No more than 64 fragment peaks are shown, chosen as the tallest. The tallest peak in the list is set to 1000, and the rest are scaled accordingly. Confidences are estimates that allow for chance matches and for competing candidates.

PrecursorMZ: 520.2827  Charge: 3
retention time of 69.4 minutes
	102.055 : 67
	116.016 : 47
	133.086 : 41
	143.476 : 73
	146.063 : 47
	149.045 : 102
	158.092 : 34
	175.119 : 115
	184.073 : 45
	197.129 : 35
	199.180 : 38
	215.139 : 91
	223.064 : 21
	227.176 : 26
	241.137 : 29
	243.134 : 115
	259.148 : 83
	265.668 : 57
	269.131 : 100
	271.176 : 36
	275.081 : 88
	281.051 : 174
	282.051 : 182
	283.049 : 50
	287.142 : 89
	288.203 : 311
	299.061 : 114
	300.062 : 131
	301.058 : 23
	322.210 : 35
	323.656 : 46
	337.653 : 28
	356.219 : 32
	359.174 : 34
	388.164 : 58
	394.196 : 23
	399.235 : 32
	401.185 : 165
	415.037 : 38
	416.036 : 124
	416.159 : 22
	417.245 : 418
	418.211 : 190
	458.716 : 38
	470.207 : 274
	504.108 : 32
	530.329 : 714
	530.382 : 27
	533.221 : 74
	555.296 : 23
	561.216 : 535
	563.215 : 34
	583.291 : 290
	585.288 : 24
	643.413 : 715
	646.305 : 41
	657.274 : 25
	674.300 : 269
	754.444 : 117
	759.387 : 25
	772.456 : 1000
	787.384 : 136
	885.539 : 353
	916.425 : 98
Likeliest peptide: (+42.01)-MINC(+57.02)LLELLELR
Certainty: 0.80
Neutral mass: 1557.826 Da
Peak labels: 102.055 E immonium, 146.063 a1, 158.092 y1-NH3, 175.119 y1, 199.180 internal-LL-CO, 215.139 internal-LE-CO, 227.176 internal-LL, 243.134 internal-LE, 259.148 a2, 265.668 y4++, 269.131 b2-H2O, 271.176 y2-NH3, 275.081 internal-NC(+57.02), 287.142 b2, 288.203 y2, 322.210 y5++, 356.219 internal-LLE, 388.164 internal-INC(+57.02), 399.235 y3-H2O, 401.185 b3, 417.245 y3, 530.329 y4, 533.221 a4, 561.216 b4, 643.413 y5, 646.305 a5, 657.274 b5-NH3, 674.300 b5, 754.444 y6-H2O, 759.387 a6, 772.456 y6, 787.384 b6, 885.539 y7, 916.425 b7

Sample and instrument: The sample analysed here came from Caenorhabditis elegans. Conditions of this sample: treatment: BS3 cross-linking; dose: 0.5 mM BS3; extract: in-gel trypsin digest of cross-linked bands. The digesting enzyme was trypsin. MS/MS acquired on Orbitrap Ascend.